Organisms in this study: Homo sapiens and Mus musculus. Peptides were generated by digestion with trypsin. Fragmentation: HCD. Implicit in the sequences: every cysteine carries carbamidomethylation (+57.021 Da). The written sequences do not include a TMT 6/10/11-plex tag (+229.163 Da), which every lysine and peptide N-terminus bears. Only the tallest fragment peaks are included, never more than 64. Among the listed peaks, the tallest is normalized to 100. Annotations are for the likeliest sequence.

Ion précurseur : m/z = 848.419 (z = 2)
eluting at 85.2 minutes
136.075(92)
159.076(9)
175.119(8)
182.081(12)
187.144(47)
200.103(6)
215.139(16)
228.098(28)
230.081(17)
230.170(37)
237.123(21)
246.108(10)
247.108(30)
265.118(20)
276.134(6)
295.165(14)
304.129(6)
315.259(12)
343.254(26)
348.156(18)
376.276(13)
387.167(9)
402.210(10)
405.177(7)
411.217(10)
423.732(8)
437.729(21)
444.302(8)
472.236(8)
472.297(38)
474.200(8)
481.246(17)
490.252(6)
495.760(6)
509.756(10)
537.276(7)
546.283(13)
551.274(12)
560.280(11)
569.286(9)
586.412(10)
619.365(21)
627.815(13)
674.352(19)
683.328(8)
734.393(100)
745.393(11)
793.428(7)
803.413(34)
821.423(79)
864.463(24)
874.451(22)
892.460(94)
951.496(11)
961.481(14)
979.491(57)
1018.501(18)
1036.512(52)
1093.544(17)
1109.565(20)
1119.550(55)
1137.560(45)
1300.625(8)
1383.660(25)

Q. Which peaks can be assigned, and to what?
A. 182.081 [y_1], 295.165 [y_2], 343.254 [b_1], 472.297 [b_2], 619.365 [b_3], 734.393 [b_4], 821.423 [b_5], 892.460 [b_6], 979.491 [b_7], 1036.512 [b_8], 1137.560 [b_9], 1300.625 [b_10], 803.413 [b_5-H2O], 874.451 [b_6-H2O], 961.481 [b_7-H2O], 1018.501 [b_8-H2O], 1119.550 [b_9-H2O], 1383.660 [b_11-H2O], 315.259 [a_1], 444.302 [a_2], 793.428 [a_5], 864.463 [a_6], 951.496 [a_7], 1109.565 [a_9], 159.076 [int SA], 187.144 [int TL-CO], 215.139 [int TL], 228.098 [int SAS-H2O], 237.123 [int TY-CO], 246.108 [int SAS], 247.108 [int TY-H2O], 265.118 [int TY], 136.075 [imm Y], 230.170 [intact tag]

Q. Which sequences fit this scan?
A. IEFDSASGTYTLY
Confidence: confident
Lower-ranked matches: n/a

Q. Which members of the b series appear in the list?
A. b1, b2, b3, b4, b5, b6, b7, b8, b9 and b10.

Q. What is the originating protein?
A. Dolichyl-diphosphooligosaccharide--protein glycosyltransferase subunit 2 (RPN2, P04844, Homo sapiens), residues 470 to 482 (other genes whose proteins hold it: 1).